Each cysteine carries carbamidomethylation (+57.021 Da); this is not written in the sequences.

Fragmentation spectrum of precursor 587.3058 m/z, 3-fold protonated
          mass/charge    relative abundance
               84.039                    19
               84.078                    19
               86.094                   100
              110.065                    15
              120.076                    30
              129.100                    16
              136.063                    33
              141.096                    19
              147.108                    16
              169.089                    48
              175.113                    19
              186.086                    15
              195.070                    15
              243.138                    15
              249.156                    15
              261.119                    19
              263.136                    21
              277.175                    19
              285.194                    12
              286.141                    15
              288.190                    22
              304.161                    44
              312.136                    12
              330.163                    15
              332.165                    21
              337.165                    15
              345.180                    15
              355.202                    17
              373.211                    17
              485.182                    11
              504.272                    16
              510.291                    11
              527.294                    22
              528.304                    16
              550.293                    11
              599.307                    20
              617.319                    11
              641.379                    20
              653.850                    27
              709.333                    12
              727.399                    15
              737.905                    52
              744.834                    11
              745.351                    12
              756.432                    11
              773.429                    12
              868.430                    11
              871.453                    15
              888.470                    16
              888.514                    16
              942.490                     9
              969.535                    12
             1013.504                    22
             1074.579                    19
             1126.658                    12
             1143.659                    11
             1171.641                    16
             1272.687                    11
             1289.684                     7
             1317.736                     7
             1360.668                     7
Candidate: DGIPAYLAADRLAEER
Match confidence: highly likely, 90%
Modified residues: none
Precursor mass error: +3.1 ppm
Bond coverage: 6 of 15
Protein: Leucine dehydrogenase (yqiT, P54531)
Position in protein: 327-342
Protein's organism: Bacillus subtilis
Observed mass: 1758.896 Da
Order taken from the database: D1-I3, P4-A5, Y6-A9, L12-E14, E15-R16
Assignments: y2 304.16; y5 617.32; y6 773.43; y7 888.47; y11++ 653.85; b3 286.14; y5-H2O 599.31; y9-NH3 1013.50; y12-NH3 1360.67; imm L/I 86.09

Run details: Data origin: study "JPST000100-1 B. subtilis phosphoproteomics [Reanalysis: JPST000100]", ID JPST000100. The origin of the sample is Bacillus subtilis. Peptides were generated by digestion with trypsin. The spectra were recorded on TripleTOF 5600.